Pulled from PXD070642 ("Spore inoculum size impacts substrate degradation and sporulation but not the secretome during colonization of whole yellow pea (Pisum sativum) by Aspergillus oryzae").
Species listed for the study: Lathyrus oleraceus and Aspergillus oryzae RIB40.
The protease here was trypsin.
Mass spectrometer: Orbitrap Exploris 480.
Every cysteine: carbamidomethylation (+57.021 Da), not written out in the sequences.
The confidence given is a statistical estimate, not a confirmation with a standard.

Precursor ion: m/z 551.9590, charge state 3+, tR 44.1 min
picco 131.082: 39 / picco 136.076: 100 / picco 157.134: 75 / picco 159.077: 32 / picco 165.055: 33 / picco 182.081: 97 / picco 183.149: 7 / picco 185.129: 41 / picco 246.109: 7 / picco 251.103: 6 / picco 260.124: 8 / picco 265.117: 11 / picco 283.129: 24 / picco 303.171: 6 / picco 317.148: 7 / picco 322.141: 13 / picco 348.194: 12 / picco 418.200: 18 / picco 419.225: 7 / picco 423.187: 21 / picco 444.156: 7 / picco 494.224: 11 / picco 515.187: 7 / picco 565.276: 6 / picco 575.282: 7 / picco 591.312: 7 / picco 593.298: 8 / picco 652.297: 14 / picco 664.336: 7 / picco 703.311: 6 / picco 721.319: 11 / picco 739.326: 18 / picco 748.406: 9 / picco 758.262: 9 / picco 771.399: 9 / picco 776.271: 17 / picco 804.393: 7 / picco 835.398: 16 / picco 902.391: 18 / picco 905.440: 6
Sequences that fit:
1) SASPIHLLPM[Oxidation]TASGQK - 90%
Mods: oxidation on M10 | Chemical formula: C71H120N20O23S | Share of listed intensity explained: 23% | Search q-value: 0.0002 | Organism: Aspergillus oryzae
Annotated peaks: 131.08 -> a2, 159.08 -> b2, 246.11 -> b3, 260.12 -> internal TAS, 317.15 -> internal TASG, 418.20 -> y8++, 419.23 -> y4, 591.31 -> y6, 593.30 -> b6, 721.32 -> y7-NH3, 748.41 -> y14++, 771.40 -> y8-CH4SO, 835.40 -> y8